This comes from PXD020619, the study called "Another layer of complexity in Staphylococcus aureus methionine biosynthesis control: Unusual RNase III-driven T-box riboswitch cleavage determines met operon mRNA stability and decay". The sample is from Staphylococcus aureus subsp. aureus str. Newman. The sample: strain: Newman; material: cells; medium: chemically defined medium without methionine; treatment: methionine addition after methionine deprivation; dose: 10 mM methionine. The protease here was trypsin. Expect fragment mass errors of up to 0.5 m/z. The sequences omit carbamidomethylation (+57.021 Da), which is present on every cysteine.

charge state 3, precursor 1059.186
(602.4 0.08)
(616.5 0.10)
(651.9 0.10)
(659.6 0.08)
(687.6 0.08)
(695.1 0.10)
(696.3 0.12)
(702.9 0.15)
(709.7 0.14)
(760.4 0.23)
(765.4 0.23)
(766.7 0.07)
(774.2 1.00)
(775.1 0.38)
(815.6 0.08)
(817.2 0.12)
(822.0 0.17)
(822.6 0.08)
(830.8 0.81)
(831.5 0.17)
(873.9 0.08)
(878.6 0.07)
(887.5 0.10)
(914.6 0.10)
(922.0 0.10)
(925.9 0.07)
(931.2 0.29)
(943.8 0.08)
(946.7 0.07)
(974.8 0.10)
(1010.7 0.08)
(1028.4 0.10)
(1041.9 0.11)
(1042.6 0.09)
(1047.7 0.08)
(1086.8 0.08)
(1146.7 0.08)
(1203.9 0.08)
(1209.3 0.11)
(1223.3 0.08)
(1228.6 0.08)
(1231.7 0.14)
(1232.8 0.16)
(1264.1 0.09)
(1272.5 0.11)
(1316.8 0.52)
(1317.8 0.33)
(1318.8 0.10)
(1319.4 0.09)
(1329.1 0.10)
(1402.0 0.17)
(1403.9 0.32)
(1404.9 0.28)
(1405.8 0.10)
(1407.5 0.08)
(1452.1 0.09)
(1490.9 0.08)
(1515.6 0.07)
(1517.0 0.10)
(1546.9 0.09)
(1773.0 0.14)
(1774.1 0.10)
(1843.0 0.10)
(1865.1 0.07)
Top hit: NNGGGHLN[Ammonia-loss]HSLFWELLSPNSEEKGTVVEK - 15% or N[Ammonia-loss]NGGGHLNHSLFWELLSPNSEEKGTVVEK - 10% or NN[Ammonia-loss]GGGHLNHSLFWELLSPNSEEKGTVVEK - 10%
Localization is not certain.
Measured neutral mass: 3174.536 Da
Annotated peaks for the first candidate:
(602.4 0.08) = ?
(616.5 0.10) = b_12(2+)
(651.9 0.10) = ?
(659.6 0.08) = ?
(687.6 0.08) = ?
(695.1 0.10) = ?
(696.3 0.12) = ?
(702.9 0.15) = ?
(709.7 0.14) = b_13(2+)
(760.4 0.23) = ?
(765.4 0.23) = ?
(766.7 0.07) = ?
(774.2 1.00) = b_14(2+)
(775.1 0.38) = ?
(815.6 0.08) = y_15(2+)
(817.2 0.12) = ?
(822.0 0.17) = ?
(822.6 0.08) = ?
(830.8 0.81) = b_15(2+)
(831.5 0.17) = ?
(873.9 0.08) = ?
(878.6 0.07) = ?
(887.5 0.10) = ?
(914.6 0.10) = ?
(922.0 0.10) = ?
(925.9 0.07) = ?
(931.2 0.29) = ?
(943.8 0.08) = ?
(946.7 0.07) = ?
(974.8 0.10) = ?
(1010.7 0.08) = b_28(3+)
(1028.4 0.10) = ?
(1041.9 0.11) = ?
(1042.6 0.09) = ?
(1047.7 0.08) = ?
(1086.8 0.08) = ?
(1146.7 0.08) = y_20(2+)
(1203.9 0.08) = ?
(1209.3 0.11) = ?
(1223.3 0.08) = ?
(1228.6 0.08) = ?
(1231.7 0.14) = b_12
(1232.8 0.16) = ?
(1264.1 0.09) = ?
(1272.5 0.11) = ?
(1316.8 0.52) = y_12
(1317.8 0.33) = y_12 iso1
(1318.8 0.10) = ?
(1319.4 0.09) = ?
(1329.1 0.10) = ?
(1402.0 0.17) = ?
(1403.9 0.32) = y_13
(1404.9 0.28) = y_13 iso1
(1405.8 0.10) = ?
(1407.5 0.08) = ?
(1452.1 0.09) = ?
(1490.9 0.08) = ?
(1515.6 0.07) = b_28(2+)
(1517.0 0.10) = y_14
(1546.9 0.09) = b_14
(1773.0 0.14) = b_16
(1774.1 0.10) = b_16 iso1
(1843.0 0.10) = b_17-NH3
(1865.1 0.07) = ?